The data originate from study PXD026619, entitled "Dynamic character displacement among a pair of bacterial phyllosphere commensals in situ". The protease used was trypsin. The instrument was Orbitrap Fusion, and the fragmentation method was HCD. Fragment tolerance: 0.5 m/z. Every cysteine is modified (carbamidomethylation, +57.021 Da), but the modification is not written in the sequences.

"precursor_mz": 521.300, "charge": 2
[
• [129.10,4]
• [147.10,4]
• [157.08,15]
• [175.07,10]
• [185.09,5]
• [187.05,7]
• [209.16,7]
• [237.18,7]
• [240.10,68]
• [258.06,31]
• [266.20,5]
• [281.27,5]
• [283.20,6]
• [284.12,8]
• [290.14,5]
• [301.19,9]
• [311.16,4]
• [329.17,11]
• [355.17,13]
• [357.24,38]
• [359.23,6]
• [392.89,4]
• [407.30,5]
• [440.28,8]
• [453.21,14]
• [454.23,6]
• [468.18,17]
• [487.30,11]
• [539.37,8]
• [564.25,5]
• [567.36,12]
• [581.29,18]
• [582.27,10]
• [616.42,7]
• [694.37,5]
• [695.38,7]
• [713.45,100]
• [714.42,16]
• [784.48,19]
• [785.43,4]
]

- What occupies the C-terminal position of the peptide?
  Lysine, K.

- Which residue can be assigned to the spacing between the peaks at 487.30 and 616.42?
  The separation is 129.12, consistent with glutamate (E) at residue mass 129.04.

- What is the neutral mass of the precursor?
  Evaluating 2 × (m/z − 1.00728) gives 1040.585 Da.

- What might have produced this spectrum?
  GSLAPEGAIVK
Estimated confidence: 99%

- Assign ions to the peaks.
  129.10 -> y1-H2O, 147.10 -> y1, 240.10 -> b3-H2O, 258.06 -> b3, 301.19 -> a4, 311.16 -> b4-H2O, 329.17 -> b4, 357.24 -> y7++, 359.23 -> y3, 392.89 -> y8++, 440.28 -> y9-H2O++, 487.30 -> y5, 616.42 -> y6, 695.38 -> y7-H2O, 713.45 -> y7, 714.42 -> y7 M+1, 784.48 -> y8, 785.43 -> y8 M+1

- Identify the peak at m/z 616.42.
  The peak at m/z 616.42 belongs to y6, i.e. the last 6 residues (EGAIVK), charge 1+.